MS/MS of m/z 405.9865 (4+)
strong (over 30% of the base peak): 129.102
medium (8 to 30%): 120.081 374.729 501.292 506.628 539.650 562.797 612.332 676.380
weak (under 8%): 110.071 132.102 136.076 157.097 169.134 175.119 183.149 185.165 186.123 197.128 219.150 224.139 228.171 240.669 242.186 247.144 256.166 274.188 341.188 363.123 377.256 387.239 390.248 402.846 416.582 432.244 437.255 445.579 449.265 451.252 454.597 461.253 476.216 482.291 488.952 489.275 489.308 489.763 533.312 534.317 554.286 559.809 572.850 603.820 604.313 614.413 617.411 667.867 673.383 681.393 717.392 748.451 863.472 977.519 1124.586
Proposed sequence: GVIKVFNDMKVRKS, 99%
Molecular formula: C72H125N21O19S
Calculated monoisotopic mass: 1619.9181 Da
Bonds covered: 10 of 13
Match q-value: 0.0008
Taxon: Homo sapiens
Precursor neutral mass: 1619.917 Da
Order not shown by the fragments: G1-V2, R12-S14
Identified fragments: {"120.081": "immonium F", "129.102": "a2+", "157.097": "b2+", "219.150": "VF-CO internal", "228.171": "KV internal", "242.186": "a3+", "247.144": "VF internal", "374.729": "y6++", "390.248": "y3+", "432.244": "y7++", "451.252": "y11+++", "476.216": "VFND internal", "488.952": "y12+++", "489.308": "y4+", "554.286": "y9-NH3++", "562.797": "y9++", "603.820": "y10-NH3++", "612.332": "y10++", "617.411": "y5+", "667.867": "y11-NH3++", "676.380": "y11++", "748.451": "y6+", "863.472": "y7+", "977.519": "y8+", "1124.586": "y9+"}

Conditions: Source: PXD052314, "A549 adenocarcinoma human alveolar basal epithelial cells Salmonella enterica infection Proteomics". Species in the dataset: Escherichia coli and Homo sapiens. Recorded for this sample: strain: A549; material: cells. Digestion enzyme: none used. Note that the data were acquired on Orbitrap Exploris 480 with HCD fragmentation.